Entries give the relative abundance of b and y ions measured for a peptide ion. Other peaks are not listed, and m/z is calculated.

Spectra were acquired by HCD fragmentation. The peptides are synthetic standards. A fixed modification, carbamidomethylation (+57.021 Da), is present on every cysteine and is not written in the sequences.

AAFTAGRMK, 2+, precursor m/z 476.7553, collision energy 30
143.081	22 <b2>
147.113	8 <y1>
278.153	3 <y2>
290.150	11 <b3>
332.184	15 <y6++>
391.198	7 <b4>
405.718	58 <y7++>
441.237	19 <y8++>
491.276	33 <y4>
562.313	75 <y5>
663.361	100 <y6>
675.357	3 <b7>
810.429	44 <y7>
881.466	4 <y8>

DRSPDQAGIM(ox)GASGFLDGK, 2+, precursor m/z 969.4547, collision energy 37
147.113	18 <y1>
204.134	100 <y2>
272.135	15 <b2>
319.161	61 <y3>
359.167	15 <b3>
432.245	27 <y4>
456.220	10 <b4>
470.728	5 <b9++>
571.247	80 <b5>
579.314	8 <y5>
636.335	13 <y6>
699.306	22 <b6>
723.367	15 <y7>
770.343	15 <b7>
827.364	33 <b8>
851.426	13 <y9>
940.448	33 <b9>
1087.484	9 <b10>
1168.567	5 <y12>
1359.596	8 <b14>

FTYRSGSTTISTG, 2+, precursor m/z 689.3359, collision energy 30
177.087	52 <y2>
249.123	13 <b2>
264.119	36 <y3>
568.288	9 <b4>
601.296	12 <b11++>
799.373	7 <b7>
900.421	20 <b8>
1001.469	100 <b9>
1114.553	92 <b10>
1201.585	42 <b11>

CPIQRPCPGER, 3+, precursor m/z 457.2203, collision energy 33
175.119	21 <y1>
229.622	3 <y4++>
258.091	5 <b2>
358.163	3 <y6++>
361.183	3 <y3>
371.175	8 <b3>
436.214	16 <y7++>
458.236	19 <y4>
499.233	1 <b4>
500.243	73 <y8++>
505.239	2 <b8++>
556.785	100 <y9++>
598.271	2 <b10++>
605.311	96 <y10++>
618.266	3 <y5>
655.334	1 <b5>
715.319	19 <y6>